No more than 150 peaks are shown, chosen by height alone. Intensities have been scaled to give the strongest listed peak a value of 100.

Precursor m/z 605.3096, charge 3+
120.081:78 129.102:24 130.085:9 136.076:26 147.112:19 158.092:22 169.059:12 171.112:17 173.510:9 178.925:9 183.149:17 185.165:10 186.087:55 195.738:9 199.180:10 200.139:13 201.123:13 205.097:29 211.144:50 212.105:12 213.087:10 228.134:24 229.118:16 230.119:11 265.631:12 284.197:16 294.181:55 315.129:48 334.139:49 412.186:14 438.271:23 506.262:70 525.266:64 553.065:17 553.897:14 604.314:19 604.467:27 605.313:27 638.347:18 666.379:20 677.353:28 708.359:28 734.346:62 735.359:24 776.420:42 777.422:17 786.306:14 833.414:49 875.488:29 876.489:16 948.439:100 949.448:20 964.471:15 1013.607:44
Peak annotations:
147.112 → y(1) +K
294.181 → y(2) +F
506.262 → y(4) +PD
734.346 → y(6) +NN
833.414 → y(7) +V
948.439 → y(8) +D
186.087 → b(2) +NA
315.129 → b(3) +E
412.186 → b(4) +P
525.266 → b(5) +L
638.347 → b(6) +I
129.102 → y(1)-H2O
130.085 → y(1)-NH3
169.059 → b(2)-NH3
158.092 → a(2)
183.149 → int PL-CO
200.139 → int IN-CO
201.123 → int LD-CO
211.144 → int PL
213.087 → int PD
228.134 → int IN
229.118 → int LD
438.271 → int PLIN
666.379 → int PLINLD
120.081 → immonium F
949.448 → y(8) isotope
Proposed peptides:
#1 NAEPLINLDVNNPDFK as its M+1 isotope, probable, 90%
Mods: none
Bond coverage: 11 of 15
Protein: RNA transcription, translation and transport factor protein (RTRAF, Q9Y224)
Measured neutral mass: 1812.907 Da (M+1 peak)
Residues whose order the peaks leave open: N1-A2, N7-L8, P13-D14

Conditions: Sample organism: Homo sapiens. Protein cleavage by trypsin. Ion dissociation was performed by HCD.